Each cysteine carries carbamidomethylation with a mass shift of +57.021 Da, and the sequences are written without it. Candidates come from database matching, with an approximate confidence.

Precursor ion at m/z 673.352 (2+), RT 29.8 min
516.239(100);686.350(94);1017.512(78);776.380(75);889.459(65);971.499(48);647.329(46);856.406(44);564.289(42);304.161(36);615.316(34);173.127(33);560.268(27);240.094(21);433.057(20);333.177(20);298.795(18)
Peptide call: SLQQLESVQGEK
Conf.: high, 90%
Elemental formula: C56H96N16O22
Monoisotopic mass: 1344.6885 Da
Matched intensity: 45%
Backbone bonds with an ion: 5 of 11
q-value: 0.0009
Observed mass: 1344.689 Da
Identified fragments: 333.177 [y3], 647.329 [y6], 776.380 [y7], 889.459 [y8], 1017.512 [y9], 564.289 [y10-H2O++], 173.127 [a2]

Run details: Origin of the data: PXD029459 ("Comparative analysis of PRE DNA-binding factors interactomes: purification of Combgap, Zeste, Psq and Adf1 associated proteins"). In terms of species, the sample is from Drosophila melanogaster. Conditions of this sample: strain: S2 cells; material: nuclear extract; extract: immunoprecipitation eluate. Proteins were proteolysed with trypsin. The data come from Orbitrap Fusion Lumos.